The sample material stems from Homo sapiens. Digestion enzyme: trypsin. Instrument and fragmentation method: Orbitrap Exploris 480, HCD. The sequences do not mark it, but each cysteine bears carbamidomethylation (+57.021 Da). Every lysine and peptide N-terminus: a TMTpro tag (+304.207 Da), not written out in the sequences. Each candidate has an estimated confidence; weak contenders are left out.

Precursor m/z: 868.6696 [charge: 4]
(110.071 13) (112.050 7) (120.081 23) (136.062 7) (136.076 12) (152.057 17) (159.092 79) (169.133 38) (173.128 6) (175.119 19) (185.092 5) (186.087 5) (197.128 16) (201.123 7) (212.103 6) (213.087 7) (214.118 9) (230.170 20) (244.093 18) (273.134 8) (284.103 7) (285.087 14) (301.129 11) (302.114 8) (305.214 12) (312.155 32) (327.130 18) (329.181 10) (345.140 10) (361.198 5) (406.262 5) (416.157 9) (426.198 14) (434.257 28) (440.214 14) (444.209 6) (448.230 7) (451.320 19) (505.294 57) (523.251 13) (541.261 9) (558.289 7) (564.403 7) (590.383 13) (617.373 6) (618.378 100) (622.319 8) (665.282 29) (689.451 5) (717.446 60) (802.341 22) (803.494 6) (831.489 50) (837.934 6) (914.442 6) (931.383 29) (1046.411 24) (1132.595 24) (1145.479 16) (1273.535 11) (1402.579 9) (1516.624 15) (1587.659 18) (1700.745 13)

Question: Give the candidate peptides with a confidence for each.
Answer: EALVNWDPVDQTVLANEQVDEHGCSWR (99%)

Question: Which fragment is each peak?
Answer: b3 at 618.378, imm W at 159.092, b4 at 717.446, b2 at 505.294, b5 at 831.489, int. PV-CO at 169.133, int. DPV at 312.155, y7 at 931.383, y5 at 665.282, b1 at 434.257, y8 at 1046.411, b7 at 1132.595, y6 at 802.341, y1 at 175.119, y13 at 1587.659, int. DQT-H2O at 327.130, int. DQ at 244.093, y9 at 1145.479, int. PV at 197.128, y12 at 1516.624, int. PVDQ at 440.214, imm H at 110.071, a3 at 590.383, y14 at 1700.745, tag ion at 305.214, y10 at 1273.535, int. NW at 301.129, int. QTV at 329.181, int. DQT at 345.140, int. VN at 214.118, int. NWD at 416.157, y11 at 1402.579, int. PVDQT at 541.261, int. NW-CO at 273.134, int. WD at 302.114, int. TV at 201.123, int. DP at 213.087, y3 at 448.230, a5 at 803.494, int. TV-CO at 173.128, int. VDQT at 444.209, int. AN at 186.087, int. DP-CO at 185.092, a4 at 689.451, y2 at 361.198, a1 at 406.262

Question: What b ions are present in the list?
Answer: b1, b2, b3, b4, b5 and b7.

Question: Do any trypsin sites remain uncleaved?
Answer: The peptide contains none.

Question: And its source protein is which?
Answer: Leucine--tRNA ligase, mitochondrial (LARS2, Q15031), residues 202 to 228.

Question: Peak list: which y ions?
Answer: y1, y2, y3, y5, y6, y7, y8, y9, y10, y11, y12, y13 and y14.